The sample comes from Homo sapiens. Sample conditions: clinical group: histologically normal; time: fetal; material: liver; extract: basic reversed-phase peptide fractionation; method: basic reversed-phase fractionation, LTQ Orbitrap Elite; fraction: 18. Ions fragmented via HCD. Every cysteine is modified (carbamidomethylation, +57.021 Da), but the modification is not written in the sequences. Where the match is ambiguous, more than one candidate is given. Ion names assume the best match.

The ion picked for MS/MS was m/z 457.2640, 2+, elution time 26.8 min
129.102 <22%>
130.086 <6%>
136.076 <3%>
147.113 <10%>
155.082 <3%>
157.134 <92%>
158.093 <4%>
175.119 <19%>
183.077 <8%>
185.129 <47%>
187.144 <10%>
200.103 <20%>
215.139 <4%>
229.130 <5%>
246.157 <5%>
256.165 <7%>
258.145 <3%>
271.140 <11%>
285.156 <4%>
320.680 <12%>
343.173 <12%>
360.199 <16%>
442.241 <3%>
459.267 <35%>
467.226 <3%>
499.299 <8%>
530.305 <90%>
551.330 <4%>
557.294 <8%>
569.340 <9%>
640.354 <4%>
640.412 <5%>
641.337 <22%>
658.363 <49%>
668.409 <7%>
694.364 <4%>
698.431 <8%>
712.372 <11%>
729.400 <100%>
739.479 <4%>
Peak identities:
- 175.119: y1 +R
- 246.157: y2 +A
- 360.199: y3 +N
- 459.267: y4 +V
- 530.305: y5 +A
- 658.363: y6 +Q
- 729.400: y7 +A
- 185.129: b2 +AL
- 256.165: b3 +A
- 158.093: y1-NH3
- 229.130: y2-NH3
- 343.173: y3-NH3
- 442.241: y4-NH3
- 641.337: y6-NH3
- 712.372: y7-NH3
- 157.134: a2
- 200.103: int AQ
- 271.140: int AQA
- 285.156: int AVN
Proposed peptide: ALAQAVNAR (very high)
Mods: none | Precursor error: -0.7 ppm | From protein: Ubiquitin-like modifier-activating enzyme 1 (UBA1, P22314) | Location: 360-368 | Species: Homo sapiens | Order not shown by the fragments: A1-L2